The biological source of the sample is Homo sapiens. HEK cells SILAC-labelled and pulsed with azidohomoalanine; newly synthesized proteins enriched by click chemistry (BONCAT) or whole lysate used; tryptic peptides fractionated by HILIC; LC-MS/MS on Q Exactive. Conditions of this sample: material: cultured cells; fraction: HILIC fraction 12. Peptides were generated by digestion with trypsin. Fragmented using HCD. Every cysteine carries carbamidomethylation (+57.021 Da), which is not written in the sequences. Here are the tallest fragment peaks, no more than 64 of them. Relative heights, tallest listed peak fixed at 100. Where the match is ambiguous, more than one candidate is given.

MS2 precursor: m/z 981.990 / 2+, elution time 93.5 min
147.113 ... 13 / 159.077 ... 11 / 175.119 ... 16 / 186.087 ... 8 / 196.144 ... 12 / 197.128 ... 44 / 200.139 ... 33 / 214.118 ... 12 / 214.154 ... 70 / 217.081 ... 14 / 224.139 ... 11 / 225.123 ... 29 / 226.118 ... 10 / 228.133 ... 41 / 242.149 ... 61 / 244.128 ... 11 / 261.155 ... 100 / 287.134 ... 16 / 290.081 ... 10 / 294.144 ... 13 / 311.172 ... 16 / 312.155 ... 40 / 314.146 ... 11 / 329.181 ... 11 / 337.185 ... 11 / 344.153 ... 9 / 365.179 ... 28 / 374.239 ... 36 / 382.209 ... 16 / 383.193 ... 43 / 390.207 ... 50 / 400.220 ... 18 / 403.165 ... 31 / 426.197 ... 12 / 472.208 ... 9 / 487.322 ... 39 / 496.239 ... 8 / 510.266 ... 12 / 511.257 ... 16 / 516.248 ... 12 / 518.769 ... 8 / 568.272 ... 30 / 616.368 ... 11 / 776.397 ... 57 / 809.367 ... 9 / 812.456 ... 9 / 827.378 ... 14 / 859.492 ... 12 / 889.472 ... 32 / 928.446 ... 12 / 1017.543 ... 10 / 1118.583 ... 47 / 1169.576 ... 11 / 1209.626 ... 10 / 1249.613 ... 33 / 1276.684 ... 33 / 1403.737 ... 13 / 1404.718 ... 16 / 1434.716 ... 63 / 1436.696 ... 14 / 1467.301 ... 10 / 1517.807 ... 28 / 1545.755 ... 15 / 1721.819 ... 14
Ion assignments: y2 (261.155), a2 (214.154), y12 (1434.716), b2 (242.149), y6 (776.397), y9 (1118.583), b4-17 (383.193), internal IN (228.133), b3-17 (312.155), y4 (487.322), y3 (374.239), y10 (1249.613), internal IN-28 (200.139), y7 (889.472), internal LCE (403.165), b6-17 (568.272), b2-17 (225.123), b4 (400.220), internal SAQ (287.134), b3-18 (311.172), b4-18 (382.209), b5-17 (511.257), y13-17 (1545.755), b8-17 (827.378), y1 (147.113), b5-18 (510.266), internal LCEL (516.248), y2-17 (244.128), internal SA (159.077), b2-18 (224.139), internal QGQ (314.146), y5 (616.368), b3 (329.181), y8 (1017.543), internal CE (290.081), internal SAQG (344.153), internal QG (186.087)
Sequence: QLSAQGQMTQLCELINK isolated at M+1
Reliability: 90%
Molecular formula: C81H140N24O28S2
Calculated monoisotopic mass: 1960.9710 Da
Share of listed intensity explained: 70%
Measured neutral mass: 1961.965 Da (M+1 peak)
Stretches of unproven order: Q1-L2, G6-Q7